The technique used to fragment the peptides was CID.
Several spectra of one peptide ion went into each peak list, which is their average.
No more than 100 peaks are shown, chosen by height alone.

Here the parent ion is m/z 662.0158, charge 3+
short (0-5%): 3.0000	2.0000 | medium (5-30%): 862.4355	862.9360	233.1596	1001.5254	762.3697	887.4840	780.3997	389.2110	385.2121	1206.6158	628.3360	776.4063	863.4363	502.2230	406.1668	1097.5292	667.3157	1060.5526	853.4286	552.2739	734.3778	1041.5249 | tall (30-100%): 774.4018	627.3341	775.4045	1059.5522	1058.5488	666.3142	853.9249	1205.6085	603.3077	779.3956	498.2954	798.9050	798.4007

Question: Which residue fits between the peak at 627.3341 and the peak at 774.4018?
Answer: The spacing comes out at 147.0677. That corresponds to phenylalanine (F), residue mass 147.0684.

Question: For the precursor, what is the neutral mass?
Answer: In daltons, 1983.026, from (m/z − 1.00728) × 3.

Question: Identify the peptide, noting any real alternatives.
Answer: FLQYNIFGNLFEITHK
Certainty: 99%

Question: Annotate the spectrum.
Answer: 385.21 -> y3 | 498.30 -> y4 | 627.33 -> y5 | 774.40 -> y6 | 887.48 -> y7 | 1001.53 -> y8 | 1058.55 -> y9 | 1205.61 -> y10 | 603.31 -> y10(2+) | 798.40 -> y13(2+) | 862.44 -> y14(2+) | 389.21 -> b3 | 552.27 -> b4 | 666.31 -> b5 | 779.40 -> b6 | 1097.53 -> b9 | 1041.52 -> y9-NH3 | 853.43 -> y14-H2O(2+) | 853.92 -> y14-NH3(2+) | 762.37 -> b6-NH3 | 233.16 -> a2 | 406.17 -> int QYN | 628.34 -> y5+i | 667.32 -> b5+i | 775.40 -> y6+i | 776.41 -> y6+2i | 780.40 -> b6+i | 798.91 -> y13(2+)+i | 862.94 -> y14(2+)+i | 863.44 -> y14(2+)+2i | 1059.55 -> y9+i | 1060.55 -> y9+2i | 1206.62 -> y10+i